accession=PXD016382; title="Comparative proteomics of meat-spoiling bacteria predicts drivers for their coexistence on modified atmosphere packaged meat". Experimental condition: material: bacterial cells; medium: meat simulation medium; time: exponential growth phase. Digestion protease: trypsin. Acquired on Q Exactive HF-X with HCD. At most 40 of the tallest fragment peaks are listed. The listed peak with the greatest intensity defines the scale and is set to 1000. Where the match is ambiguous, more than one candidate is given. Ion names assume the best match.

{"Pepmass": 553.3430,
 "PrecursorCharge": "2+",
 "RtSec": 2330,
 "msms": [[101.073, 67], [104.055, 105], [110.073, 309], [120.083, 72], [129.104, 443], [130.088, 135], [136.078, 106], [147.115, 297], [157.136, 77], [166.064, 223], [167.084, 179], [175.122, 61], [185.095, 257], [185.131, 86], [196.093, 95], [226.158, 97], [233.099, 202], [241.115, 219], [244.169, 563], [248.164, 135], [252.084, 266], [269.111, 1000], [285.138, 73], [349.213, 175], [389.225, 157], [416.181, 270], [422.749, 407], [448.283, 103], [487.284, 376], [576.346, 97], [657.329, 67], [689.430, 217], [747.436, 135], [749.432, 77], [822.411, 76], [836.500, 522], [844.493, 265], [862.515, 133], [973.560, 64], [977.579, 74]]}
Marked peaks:
- y1, 147.115
- y2, 244.169
- y9, 977.579
- b7, 749.432
- b8, 862.515
- y1-H2O, 129.104
- y1-NH3, 130.088
- y2-H2O, 226.158
- Y immonium, 136.078
Top hit: KGIVSYTIPK - probable
Error: +15.5 ppm
Matched intensity: 23%
From protein: DUF2479 domain-containing protein (CNY62_01450, A0A1D2KT36)
Position in protein: 80-89
Probable second peptide in the scan: MHFIQVTTK, 2+, precursor 552.81. Ions: y2 248.164, b2 269.111, y3 349.213, b3 416.181, y4 448.283, y5 576.346, b5 657.329, y6 689.430, y7 836.500, y8 973.560